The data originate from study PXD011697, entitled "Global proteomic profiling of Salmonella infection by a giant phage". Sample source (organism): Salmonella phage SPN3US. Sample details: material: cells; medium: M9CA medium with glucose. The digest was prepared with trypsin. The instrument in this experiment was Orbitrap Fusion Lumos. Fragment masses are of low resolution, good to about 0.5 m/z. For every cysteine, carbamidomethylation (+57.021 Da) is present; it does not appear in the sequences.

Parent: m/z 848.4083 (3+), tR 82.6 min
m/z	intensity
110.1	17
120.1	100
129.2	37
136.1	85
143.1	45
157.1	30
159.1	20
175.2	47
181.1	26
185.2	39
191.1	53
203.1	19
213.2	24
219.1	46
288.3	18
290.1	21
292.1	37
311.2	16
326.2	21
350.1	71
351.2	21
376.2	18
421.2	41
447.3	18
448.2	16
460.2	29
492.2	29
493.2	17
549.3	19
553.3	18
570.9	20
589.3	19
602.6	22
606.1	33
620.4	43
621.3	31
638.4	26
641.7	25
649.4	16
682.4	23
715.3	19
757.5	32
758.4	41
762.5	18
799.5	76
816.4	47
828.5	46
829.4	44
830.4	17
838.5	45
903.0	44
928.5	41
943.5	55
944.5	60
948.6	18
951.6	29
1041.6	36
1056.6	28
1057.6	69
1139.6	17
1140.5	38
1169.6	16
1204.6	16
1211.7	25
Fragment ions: 110.1: b2(2+); 120.1: immonium F; 136.1: immonium Y; 157.1: y1-H2O; 175.2: y1; 191.1: a2; 219.1: b2; 460.2: y4; 492.2: b4-H2O; 589.3: y5; 602.6: y15(3+); 606.1: b10(2+); 799.5: y7; 903.0: y15(2+); 928.5: y8; 951.6: y16-H2O(2+); 1041.6: y9; 1169.6: y10
Proposed peptide: SMYQNDPDLFYKLEPIEGVER
Confidence: 99%
Mods: none
Molecular formula: C114H171N27O37S
Precursor mass error: -0.8 ppm
Explained intensity: 35%
Source protein: 5' nucleotidase, deoxy (Pyrimidine), cytosolic type C protein (NT5C) (SPN3US_0248, G5DEZ1)
Position in protein: 44-64
Order not shown by the fragments: S1-M2, Y3-D6, P7-F10, P15-I16, G18-E20